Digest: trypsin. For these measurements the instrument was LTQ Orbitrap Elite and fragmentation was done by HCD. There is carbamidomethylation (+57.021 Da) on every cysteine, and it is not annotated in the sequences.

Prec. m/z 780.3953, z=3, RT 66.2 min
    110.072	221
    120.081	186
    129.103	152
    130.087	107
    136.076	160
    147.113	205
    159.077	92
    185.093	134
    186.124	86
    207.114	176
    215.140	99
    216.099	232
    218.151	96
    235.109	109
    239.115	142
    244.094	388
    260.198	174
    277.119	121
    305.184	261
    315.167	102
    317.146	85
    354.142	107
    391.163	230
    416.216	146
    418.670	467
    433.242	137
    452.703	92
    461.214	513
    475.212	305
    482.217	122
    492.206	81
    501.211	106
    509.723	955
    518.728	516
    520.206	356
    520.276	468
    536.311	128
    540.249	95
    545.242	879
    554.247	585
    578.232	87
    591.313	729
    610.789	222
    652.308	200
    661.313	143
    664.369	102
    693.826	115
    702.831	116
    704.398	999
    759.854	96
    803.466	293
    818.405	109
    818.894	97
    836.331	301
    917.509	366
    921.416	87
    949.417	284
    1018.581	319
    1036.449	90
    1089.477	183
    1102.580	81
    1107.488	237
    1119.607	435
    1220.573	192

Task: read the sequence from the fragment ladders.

The uncharged mass of the precursor at m/z 780.3953 (3+) is 2338.164 Da.

The y ladder begins at 19.018 (water plus a proton) and is read from the C-terminus:
y1 147.113: +128.095 = K
y2 218.151: +71.038 = A
y3 305.184: +87.033 = S
y4 433.242: +128.058 = Q
y5 520.276: +87.034 = S
y6 591.313: +71.037 = A
y7 704.398: +113.085 = L/I
y8 803.466: +99.068 = V
y9 917.509: +114.043 = N
y11 1119.607: +202.098 = possibly T + T
How far from the last y ion to MH+? 1219.56 = a gap that this step does not resolve

b ladder from the N-terminus, baseline proton = 1.007:
b 354.142: +353.135 = a gap that this step does not resolve
b 578.232: +224.090 = maybe H + S; order not shown
b 836.331: +258.099 = possibly E + E
b 949.417: +113.086 = L/I
b 1036.449: +87.032 = S
b 1107.488: +71.039 = A
b 1220.573: +113.085 = L/I

Partial sequence: (353.135 Da)(224.090 Da)(258.099 Da)LSAL(202.098 Da)NVLASQSAK. L stands for leucine or isoleucine, which have the same mass.

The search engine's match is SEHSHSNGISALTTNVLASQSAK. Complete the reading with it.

353.135 Da is SEH, whose residues add up to 353.134.
224.090 Da is SH, whose residues add up to 224.091.
258.099 Da is SNG, whose residues add up to 258.096.
202.098 Da is TT, whose residues add up to 202.095.
Whole peptide: calculated 2338.151 Da, measured 2338.164.

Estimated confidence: very high
Ion assignments: 147.113: y(1), 218.151: y(2), 305.184: y(3), 433.242: y(4), 520.276: y(5), 591.313: y(6), 704.398: y(7), 803.466: y(8), 917.509: y(9), 1119.607: y(11), 354.142: b(3), 578.232: b(5), 836.331: b(8), 418.670: b(8)²⁺, 949.417: b(9), 475.212: b(9)²⁺, 1036.449: b(10), 518.728: b(10)²⁺, 1107.488: b(11), 554.247: b(11)²⁺, 1220.573: b(12), 610.789: b(12)²⁺, 661.313: b(13)²⁺, 129.103: y(1)-H2O, 130.087: y(1)-NH3, 416.216: y(4)-NH3, 1102.580: y(11)-NH3, 509.723: b(10)-H2O²⁺, 1089.477: b(11)-H2O, 545.242: b(11)-H2O²⁺, 652.308: b(13)-H2O²⁺, 702.831: b(14)-H2O²⁺, 759.854: b(15)-H2O²⁺, 921.416: a(9), 159.077: internal SA, 215.140: internal LT, 216.099: internal TN, 315.167: internal TNV, 317.146: internal TTN, 110.072: immonium H